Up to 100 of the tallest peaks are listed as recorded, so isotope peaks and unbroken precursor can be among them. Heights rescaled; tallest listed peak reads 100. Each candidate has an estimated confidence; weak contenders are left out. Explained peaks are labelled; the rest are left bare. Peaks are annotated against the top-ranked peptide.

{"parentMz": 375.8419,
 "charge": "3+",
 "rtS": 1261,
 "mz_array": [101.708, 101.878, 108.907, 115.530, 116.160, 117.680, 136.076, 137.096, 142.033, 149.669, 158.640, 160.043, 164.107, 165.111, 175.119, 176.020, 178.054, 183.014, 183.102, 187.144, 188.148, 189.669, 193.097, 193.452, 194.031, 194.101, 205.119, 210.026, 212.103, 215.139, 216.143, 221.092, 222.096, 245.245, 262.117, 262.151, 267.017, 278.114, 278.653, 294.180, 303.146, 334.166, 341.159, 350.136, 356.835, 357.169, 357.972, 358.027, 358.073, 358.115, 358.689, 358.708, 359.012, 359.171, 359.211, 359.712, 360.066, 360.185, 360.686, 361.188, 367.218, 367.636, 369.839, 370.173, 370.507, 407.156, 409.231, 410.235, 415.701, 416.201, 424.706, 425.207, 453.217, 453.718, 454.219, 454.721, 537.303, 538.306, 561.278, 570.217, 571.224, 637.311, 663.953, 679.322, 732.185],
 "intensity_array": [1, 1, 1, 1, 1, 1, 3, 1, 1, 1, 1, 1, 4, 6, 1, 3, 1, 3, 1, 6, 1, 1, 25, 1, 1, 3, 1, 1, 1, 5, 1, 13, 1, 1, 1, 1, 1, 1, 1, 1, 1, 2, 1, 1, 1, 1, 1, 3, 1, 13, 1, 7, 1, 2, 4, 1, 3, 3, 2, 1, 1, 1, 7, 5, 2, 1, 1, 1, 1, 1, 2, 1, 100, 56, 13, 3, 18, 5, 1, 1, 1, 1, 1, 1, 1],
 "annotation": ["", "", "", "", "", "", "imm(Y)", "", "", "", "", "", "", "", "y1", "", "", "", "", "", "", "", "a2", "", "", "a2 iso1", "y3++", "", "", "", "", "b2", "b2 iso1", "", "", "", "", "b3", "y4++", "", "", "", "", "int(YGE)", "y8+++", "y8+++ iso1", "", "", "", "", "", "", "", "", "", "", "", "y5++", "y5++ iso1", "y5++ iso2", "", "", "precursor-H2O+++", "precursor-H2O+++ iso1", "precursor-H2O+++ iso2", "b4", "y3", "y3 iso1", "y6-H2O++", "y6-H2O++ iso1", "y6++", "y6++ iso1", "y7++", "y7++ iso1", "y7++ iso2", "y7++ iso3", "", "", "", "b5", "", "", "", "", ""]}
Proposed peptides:
1. GYGEYFPHR: very high
Mods: none
Explained intensity: 71%
Cleavages seen: 7 of 8
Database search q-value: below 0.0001
Organism: Staphylococcus aureus
Observed mass: 1124.504 Da

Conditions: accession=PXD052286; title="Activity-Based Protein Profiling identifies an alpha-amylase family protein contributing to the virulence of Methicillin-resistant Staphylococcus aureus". Sample: Staphylococcus aureus. Peptides were produced with trypsin as the protease. Instrument and fragmentation method: LTQ Orbitrap, CID.